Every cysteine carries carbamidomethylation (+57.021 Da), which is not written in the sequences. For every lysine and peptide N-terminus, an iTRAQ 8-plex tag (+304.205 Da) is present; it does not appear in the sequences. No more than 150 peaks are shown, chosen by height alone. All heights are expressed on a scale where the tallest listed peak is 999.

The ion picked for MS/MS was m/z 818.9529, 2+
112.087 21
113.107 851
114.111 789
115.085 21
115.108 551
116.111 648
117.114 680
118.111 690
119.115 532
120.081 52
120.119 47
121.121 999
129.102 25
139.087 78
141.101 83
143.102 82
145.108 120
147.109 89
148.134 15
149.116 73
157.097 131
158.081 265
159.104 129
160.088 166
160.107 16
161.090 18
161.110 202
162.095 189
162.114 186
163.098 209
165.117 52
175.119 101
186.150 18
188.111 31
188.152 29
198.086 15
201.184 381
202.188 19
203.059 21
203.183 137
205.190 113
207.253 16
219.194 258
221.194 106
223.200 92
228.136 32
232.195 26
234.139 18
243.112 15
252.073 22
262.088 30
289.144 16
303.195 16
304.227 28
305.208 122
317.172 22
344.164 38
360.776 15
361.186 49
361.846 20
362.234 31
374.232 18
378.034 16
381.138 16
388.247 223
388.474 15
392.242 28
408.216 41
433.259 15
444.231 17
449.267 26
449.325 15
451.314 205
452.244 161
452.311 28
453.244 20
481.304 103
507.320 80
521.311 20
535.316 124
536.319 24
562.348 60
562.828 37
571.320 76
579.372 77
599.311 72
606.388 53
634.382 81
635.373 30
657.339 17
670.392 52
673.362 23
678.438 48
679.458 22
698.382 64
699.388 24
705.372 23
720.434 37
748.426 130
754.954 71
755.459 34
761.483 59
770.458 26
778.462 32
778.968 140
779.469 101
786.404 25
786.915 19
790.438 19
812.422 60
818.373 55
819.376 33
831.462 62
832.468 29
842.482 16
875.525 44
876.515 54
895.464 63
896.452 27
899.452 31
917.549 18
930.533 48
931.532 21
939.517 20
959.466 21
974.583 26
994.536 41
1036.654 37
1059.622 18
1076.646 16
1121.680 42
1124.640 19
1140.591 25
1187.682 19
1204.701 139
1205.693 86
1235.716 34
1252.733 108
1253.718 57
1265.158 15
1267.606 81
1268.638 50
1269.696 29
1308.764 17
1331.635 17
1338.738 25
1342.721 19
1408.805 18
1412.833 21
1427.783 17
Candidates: {"M(+15.99)FVNM(+15.99)VQK": "90%"}
Modifications: oxidation on M1 and oxidation on M5 | Chemical formula: C58[13C]14H121N17[15N]2O19S2 | Mass error: -1.6 ppm | Backbone bonds with an ion: 7 of 7 | Protein match: Eukaryotic translation initiation factor 3 subunit D (PTTT1_LOCUS9640, A0A8J9S1W0) | Observed mass: 1635.891 Da | Order not shown by the fragments: none
Ions assigned:
reporter ion	121.121
reporter ion	113.107
reporter ion	114.111
reporter ion	118.111
reporter ion	117.114
reporter ion	116.111
reporter ion	115.108
reporter ion	119.115
y1	451.314
b1	452.244
b4-CH4SO	748.426
b2-CH4SO	535.316
tag ion	305.208
b3-CH4SO	634.382
y2	579.372
a2	571.320
b2	599.311
b3	698.382
b4	812.422
y2-NH3	562.348
y3	678.438
reporter ion	120.119
y6-CH4SO	974.583
b3 iso1	699.388
b2-CH4SO iso1	536.319
y5	939.517
b1 iso1	453.244

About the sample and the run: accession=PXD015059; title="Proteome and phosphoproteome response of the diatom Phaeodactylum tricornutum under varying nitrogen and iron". Origin (species): Phaeodactylum tricornutum. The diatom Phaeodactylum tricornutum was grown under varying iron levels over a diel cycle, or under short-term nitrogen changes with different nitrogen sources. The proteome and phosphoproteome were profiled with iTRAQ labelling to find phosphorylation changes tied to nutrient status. Experimental condition: material: cells. Proteins were proteolysed with trypsin. Measurements were performed with LTQ Orbitrap Velos as the instrument.